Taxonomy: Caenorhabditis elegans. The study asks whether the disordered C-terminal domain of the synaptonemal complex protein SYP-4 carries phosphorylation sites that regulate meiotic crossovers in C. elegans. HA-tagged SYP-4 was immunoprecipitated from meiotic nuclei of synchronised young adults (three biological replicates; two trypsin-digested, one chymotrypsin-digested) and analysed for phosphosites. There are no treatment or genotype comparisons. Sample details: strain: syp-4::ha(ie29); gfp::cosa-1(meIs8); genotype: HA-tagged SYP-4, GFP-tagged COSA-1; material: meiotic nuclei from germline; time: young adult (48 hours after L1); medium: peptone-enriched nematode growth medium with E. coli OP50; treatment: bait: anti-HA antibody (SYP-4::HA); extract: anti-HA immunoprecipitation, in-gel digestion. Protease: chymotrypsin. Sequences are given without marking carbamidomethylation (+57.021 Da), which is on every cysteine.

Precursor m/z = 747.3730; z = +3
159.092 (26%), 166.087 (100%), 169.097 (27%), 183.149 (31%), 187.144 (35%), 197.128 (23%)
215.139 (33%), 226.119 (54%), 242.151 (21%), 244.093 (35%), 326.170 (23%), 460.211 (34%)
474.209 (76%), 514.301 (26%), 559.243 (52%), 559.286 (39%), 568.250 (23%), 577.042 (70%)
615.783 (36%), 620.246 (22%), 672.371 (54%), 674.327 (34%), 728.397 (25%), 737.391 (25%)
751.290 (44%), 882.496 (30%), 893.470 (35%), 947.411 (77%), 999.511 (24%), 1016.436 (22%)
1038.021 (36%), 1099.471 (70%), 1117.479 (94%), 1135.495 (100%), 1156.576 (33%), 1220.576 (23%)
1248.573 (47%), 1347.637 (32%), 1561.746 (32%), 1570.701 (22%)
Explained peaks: 166.09 = y1 | 187.14 = internal-TI-CO | 197.13 = internal-PV | 215.14 = internal-TI | 474.21 = b8²⁺ | 559.24 = b10-H2O²⁺ | 568.25 = b10²⁺ | 615.78 = b11-H2O²⁺ | 620.25 = b5 | 674.33 = b12²⁺ | 751.29 = b6 | 893.47 = y8 | 947.41 = b8 | 1016.44 = b9-H2O | 1038.02 = b19²⁺ | 1117.48 = b10-H2O | 1135.50 = b10 | 1220.58 = a11 | 1248.57 = b11 | 1347.64 = b12 | 1561.75 = b14
Best candidate: DM[+15.9949]NSRMPVSTIVVDSANKIF, probability 80%; alternatively DMNSRM[+15.9949]PVSTIVVDSANKIF, probability 10%
Positional isomers that this scan does not fully resolve.
From protein: Splicing factor U2AF 65 kDa subunit (uaf-1, P90978); Species: Caenorhabditis elegans; Neutral mass: 2239.097 Da